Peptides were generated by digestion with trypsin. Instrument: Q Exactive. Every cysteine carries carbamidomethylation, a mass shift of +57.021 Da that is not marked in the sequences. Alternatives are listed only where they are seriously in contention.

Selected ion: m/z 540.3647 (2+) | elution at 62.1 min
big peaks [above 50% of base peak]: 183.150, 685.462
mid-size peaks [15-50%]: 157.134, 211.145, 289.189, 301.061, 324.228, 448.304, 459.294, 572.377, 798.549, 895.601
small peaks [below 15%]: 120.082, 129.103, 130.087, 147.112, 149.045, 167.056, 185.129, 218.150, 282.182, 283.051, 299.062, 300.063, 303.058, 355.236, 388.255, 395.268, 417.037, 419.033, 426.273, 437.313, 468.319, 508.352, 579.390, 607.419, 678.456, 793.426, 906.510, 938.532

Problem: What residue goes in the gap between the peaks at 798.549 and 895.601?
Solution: Here the gap is 97.052, a match for proline (P) with its residue mass of 97.053.

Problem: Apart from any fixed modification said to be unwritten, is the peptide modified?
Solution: No, none.

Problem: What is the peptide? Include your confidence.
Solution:
* IAPILLAVAAK - 99%

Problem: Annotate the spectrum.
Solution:
129.103 y1-H2O
130.087 y1-NH3
147.112 y1
157.134 a2
183.150 int PI-CO
185.129 b2
211.145 int PI
218.150 y2
282.182 b3
289.189 y3
324.228 int PIL
355.236 int LAVA
388.255 y4
395.268 b4
437.313 int PILL
448.304 y9²⁺
459.294 y5
508.352 b5
572.377 y6
607.419 int PILLAV
685.462 y7
798.549 y8
895.601 y9

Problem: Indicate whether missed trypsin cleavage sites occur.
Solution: Missed sites: 0.